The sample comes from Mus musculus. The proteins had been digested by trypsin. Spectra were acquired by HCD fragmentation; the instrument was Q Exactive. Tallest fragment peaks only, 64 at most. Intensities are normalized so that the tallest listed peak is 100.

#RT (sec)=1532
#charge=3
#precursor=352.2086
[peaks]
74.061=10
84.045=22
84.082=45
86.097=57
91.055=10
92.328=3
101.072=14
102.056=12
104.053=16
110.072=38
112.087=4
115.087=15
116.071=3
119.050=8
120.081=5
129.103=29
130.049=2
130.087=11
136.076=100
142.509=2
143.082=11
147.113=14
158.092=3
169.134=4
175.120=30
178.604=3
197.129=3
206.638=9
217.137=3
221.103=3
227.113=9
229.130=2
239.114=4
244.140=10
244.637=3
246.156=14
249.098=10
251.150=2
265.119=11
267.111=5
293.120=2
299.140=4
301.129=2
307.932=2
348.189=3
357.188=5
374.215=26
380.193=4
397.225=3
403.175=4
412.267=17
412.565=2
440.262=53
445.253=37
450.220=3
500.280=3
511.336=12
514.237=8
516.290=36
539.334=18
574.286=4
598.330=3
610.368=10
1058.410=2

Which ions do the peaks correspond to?
y1 at 175.120 | y2 at 246.156 | y3 at 374.215 | y4 at 445.253 | y5 at 516.290 | b2 at 244.140 | b4 at 440.262 | b5 at 539.334 | b6 at 610.368 | y1-17 at 158.092 | y2-17 at 229.130 | y3-17 at 357.188 | y6-17 at 598.330 | b2-17 at 227.113 | a4 at 412.267 | a5 at 511.336 | Q-17 immonium at 84.045 | Q immonium at 101.072 | R-17 immonium at 112.087

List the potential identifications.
{"SRPVVAAQAR": "strong, 90%"}

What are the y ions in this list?
y1, y2, y3, y4 and y5.

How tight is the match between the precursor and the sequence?
The mass error is -0.3 ppm, as the calculated m/z is 352.2087.

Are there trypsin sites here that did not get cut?
Missed cleavages: none.